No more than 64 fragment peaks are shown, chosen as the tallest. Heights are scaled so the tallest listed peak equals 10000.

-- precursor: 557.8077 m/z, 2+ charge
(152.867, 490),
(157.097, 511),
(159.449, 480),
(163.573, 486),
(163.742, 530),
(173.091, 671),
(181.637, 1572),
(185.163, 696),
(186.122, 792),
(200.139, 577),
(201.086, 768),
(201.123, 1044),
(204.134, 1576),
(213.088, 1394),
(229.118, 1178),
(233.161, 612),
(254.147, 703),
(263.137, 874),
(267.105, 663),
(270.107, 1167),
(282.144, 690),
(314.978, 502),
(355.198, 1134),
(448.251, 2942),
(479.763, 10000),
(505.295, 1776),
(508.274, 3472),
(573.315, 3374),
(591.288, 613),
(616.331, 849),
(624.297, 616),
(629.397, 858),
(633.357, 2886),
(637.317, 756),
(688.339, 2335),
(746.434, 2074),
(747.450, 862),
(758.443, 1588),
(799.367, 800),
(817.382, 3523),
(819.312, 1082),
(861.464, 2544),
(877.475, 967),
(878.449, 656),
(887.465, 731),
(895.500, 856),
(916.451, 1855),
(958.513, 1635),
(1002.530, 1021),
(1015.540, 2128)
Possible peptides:
* VGPDIQSTIGK | 0.99
Modifications: none
Formula: C48H83N13O17
Theoretical neutral mass: 1113.6030 Da
Explained intensity: 50%
Cleavages seen: 7 of 10
Organism: Saccharomyces cerevisiae
Precursor neutral mass: 1113.601 Da
Specificity: one end was not made by the enzyme
Stretches of unproven order: S7-I9, G10-K11
Peak labels: {"479.763": "y9++", "508.274": "y10++", "633.357": "y6", "861.464": "y8", "1015.540": "y10", "746.434": "y7", "505.295": "y5", "958.513": "y9", "204.134": "y2", "213.088": "PD internal", "229.118": "DI internal", "270.107": "GPD internal", "201.123": "DI-CO internal", "616.331": "y6-NH3", "186.122": "y2-H2O", "254.147": "b3", "157.097": "b2"}

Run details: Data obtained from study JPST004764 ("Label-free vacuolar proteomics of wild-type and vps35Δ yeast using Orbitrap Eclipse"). The sample derives from Saccharomyces cerevisiae. Vacuole isolation from stationary-phase cells; digestion with the Preomics iST kit; label-free DDA on an Orbitrap Eclipse with FAIMS (-45/-65 V); Proteome Discoverer search against UniProt yeast, 1% FDR. Conditions of this sample: strain: BY4741; material: isolated vacuoles; genotype: wild type; time: stationary phase. Protein digestion was performed with trypsin. The instrument in this experiment was Orbitrap Eclipse; ions were fragmented by HCD.